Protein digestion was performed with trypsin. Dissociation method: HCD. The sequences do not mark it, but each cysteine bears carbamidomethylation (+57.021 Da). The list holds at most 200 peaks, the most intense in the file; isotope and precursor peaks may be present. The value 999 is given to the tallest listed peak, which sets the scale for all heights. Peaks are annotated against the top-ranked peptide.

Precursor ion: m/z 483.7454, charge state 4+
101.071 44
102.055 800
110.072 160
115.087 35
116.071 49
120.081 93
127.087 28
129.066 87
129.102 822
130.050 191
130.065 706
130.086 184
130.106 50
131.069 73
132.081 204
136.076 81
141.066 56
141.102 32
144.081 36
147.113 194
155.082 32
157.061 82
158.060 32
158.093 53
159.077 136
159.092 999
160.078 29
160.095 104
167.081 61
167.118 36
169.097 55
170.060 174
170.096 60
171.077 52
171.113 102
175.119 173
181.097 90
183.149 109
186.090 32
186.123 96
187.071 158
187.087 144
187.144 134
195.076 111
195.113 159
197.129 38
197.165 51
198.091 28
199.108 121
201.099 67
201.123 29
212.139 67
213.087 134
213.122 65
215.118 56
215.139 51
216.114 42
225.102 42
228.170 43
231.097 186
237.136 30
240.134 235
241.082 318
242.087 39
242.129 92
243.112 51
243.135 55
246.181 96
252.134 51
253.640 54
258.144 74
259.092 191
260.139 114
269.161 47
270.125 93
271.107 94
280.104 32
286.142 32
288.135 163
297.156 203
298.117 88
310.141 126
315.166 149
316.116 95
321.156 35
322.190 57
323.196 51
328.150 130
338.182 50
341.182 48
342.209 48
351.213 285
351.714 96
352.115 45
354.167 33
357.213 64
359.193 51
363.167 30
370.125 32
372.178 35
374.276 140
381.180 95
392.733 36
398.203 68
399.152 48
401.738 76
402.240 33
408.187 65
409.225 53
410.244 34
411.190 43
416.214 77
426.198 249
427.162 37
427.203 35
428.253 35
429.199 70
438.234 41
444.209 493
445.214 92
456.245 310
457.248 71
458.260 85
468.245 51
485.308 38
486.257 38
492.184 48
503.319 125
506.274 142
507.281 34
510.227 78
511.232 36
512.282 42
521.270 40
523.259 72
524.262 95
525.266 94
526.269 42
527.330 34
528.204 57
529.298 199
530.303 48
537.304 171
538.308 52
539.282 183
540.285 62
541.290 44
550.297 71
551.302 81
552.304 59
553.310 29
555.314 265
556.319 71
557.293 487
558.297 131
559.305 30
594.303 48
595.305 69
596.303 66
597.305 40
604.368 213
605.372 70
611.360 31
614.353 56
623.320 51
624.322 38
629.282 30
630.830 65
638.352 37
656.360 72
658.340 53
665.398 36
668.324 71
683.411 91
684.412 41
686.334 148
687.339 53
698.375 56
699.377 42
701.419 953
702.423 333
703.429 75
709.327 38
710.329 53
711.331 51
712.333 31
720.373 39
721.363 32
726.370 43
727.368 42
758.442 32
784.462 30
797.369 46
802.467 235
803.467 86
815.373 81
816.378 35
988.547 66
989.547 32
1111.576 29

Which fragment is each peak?
147.113  y1 +K
246.181  y2 +V
374.276  y3 +K
503.319  y4 +E
604.368  y5 +T
701.419  y6 +P
351.213  y6 2+
802.467  y7 +T
401.738  y7 2+
988.547  y8 +W
416.214  y10 3+ +EE
186.123  b2 +KG
315.166  b3 +E
444.209  b4 +E
557.293  b5 +L
686.334  b6 +E
815.373  b7 +E
129.102  y1-H2O
130.086  y1-NH3
228.170  y2-H2O
485.308  y4-H2O
683.411  y6-H2O
342.209  y6-H2O 2+
784.462  y7-H2O
392.733  y7-H2O 2+
550.297  y9-H2O 2+
169.097  b2-NH3
297.156  b3-H2O
426.198  b4-H2O
539.282  b5-H2O
668.324  b6-H2O
797.369  b7-H2O
529.298  a5
658.340  a6
310.141  internal PTE-H2O
316.116  internal GEE
328.150  internal PTE
341.182  internal TEK-H2O
354.167  internal EEL-H2O
357.213  internal EKV
359.193  internal TEK
372.178  internal EEL
429.199  internal GEEL
456.245  internal PTEK
458.260  internal TEKV
555.314  internal PTEKV
102.055  immonium E
159.092  immonium W
160.095  immonium W isotope
351.714  y6 2+ isotope
402.240  y7 2+ isotope
427.203  b4-H2O isotope
445.214  b4 isotope
457.248  internal PTEK isotope
530.303  a5 isotope
540.285  b5-H2O isotope
541.290  b5-H2O 2nd isotope
556.319  internal PTEKV isotope
558.297  b5 isotope
559.305  b5 2nd isotope
605.372  y5 isotope
684.412  y6-H2O isotope
687.339  b6 isotope
702.423  y6 isotope
703.429  y6 2nd isotope
803.467  y7 isotope
816.378  b7 isotope
989.547  y8 isotope

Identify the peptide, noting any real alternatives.
KGEELEEEWTPTEKVK (99%)